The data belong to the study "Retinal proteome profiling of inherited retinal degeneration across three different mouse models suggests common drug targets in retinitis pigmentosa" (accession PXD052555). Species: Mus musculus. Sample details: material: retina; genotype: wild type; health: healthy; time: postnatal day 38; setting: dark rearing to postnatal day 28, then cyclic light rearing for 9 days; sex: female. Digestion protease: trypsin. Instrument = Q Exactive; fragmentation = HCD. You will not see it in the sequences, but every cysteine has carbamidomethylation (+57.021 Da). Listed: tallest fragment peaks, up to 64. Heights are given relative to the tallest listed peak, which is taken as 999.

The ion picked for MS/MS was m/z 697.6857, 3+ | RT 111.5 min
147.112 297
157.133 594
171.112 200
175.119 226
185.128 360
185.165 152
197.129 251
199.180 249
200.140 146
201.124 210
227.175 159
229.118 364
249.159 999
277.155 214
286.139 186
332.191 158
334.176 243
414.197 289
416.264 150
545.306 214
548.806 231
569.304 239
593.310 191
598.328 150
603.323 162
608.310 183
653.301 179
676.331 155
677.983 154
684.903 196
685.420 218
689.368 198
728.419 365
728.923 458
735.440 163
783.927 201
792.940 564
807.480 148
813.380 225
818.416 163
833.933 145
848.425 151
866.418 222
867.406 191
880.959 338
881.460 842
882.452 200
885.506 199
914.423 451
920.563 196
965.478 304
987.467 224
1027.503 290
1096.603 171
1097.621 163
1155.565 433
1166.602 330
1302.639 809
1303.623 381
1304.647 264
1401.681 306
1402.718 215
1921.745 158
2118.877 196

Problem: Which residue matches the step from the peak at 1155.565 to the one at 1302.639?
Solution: Delta = 147.074; match: phenylalanine (F) (residue mass 147.068).

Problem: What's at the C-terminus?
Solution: K, that is, lysine.

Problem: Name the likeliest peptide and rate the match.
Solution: LYGADGLVFGALTEDGHIDK (prob. 99%)

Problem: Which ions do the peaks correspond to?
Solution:
m/z 147.11: y1
m/z 569.30: y5
m/z 813.38: y7
m/z 914.42: y8
m/z 1027.50: y9
m/z 1155.57: y11
m/z 1302.64: y12
m/z 277.16: b2
m/z 334.18: b3
m/z 249.16: a2
m/z 286.14: int(DGL)

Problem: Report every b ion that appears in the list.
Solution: b2 and b3.

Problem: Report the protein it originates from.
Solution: Copper homeostasis protein cutC homolog (Cutc, Q9D8X1), residues 107 to 126.

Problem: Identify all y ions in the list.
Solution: y1, y5, y7, y8, y9, y11 and y12.